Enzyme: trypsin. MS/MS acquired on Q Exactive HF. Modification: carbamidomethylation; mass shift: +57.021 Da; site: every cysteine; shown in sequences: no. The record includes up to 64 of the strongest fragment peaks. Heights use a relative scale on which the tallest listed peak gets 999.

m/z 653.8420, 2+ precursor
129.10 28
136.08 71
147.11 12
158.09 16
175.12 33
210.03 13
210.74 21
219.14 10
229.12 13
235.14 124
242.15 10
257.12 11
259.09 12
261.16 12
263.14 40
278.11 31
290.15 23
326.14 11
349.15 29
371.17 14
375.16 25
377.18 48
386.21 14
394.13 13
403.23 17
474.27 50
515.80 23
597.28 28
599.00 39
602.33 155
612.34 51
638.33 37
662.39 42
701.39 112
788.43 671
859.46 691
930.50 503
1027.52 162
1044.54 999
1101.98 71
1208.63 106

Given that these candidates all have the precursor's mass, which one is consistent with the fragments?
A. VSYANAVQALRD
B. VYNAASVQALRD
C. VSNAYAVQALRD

The answer is B, VYNAASVQALRD.

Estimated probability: 0.99
Matched peaks:
- y2+, 290.15
- y3+, 403.23
- y4+, 474.27
- y5+, 602.33
- y6+, 701.39
- y7+, 788.43
- y8+, 859.46
- y9+, 930.50
- y10+, 1044.54
- b2+, 263.14
- b3+, 377.18
- y3-NH3+, 386.21
- y10-NH3+, 1027.52
- a2+, 235.14
- internal NAA, 257.12
- internal YN, 278.11
- internal YNA, 349.15
- Imm-Y, 136.08